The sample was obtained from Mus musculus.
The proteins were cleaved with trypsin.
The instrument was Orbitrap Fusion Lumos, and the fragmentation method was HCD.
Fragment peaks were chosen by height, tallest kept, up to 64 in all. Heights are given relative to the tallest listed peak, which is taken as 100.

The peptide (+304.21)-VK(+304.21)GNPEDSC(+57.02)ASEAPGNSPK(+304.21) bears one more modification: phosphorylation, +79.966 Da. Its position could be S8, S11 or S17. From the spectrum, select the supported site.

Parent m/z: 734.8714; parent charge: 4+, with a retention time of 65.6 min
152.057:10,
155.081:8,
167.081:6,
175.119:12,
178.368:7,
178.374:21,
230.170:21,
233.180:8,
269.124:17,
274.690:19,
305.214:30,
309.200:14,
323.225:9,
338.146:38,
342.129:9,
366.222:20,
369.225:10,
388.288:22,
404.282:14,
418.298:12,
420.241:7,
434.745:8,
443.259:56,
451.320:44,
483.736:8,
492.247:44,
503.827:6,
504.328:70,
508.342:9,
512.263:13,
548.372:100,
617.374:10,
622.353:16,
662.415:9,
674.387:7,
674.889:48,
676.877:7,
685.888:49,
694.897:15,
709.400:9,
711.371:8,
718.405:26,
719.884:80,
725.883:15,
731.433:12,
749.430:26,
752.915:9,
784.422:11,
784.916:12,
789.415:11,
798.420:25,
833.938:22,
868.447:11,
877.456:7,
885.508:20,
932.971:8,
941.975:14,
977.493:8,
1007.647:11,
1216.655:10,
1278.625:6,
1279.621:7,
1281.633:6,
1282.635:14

The fragment evidence, y6(2+) at 492.247, b12(2+) at 941.975 and b13(2+) at 977.493, agrees with S17 but not with S11. y6(2+) at 492.247, b8(2+) at 718.405 and b9(2+) at 798.420: consistent with S17, not with S8. The site turns out to be S17: (+304.21)-VK(+304.21)GNPEDSC(+57.02)ASEAPGNS(+79.97)PK(+304.21).

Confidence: almost certain
Labelled peaks:
155.08 internal-PG
269.12 internal-GNP
274.69 y2(2+)
305.21 tag ion
309.20 y3-H3PO4(2+)
342.13 internal-PED
366.22 y4-H3PO4(2+)
404.28 b1
443.26 y6-H3PO4(2+)
451.32 y1
483.74 y6-NH3(2+)
492.25 y6(2+)
504.33 b4(2+)
548.37 y2
617.37 b6(2+)
674.89 b7(2+)
709.40 b8-H2O(2+)
718.41 b8(2+)
731.43 y4-H3PO4
789.42 b9-H2O(2+)
798.42 b9(2+)
833.94 b10(2+)
868.45 b11-H2O(2+)
877.46 b11(2+)
885.51 y6-H3PO4
932.97 b12-H2O(2+)
941.98 b12(2+)
977.49 b13(2+)
1007.65 b4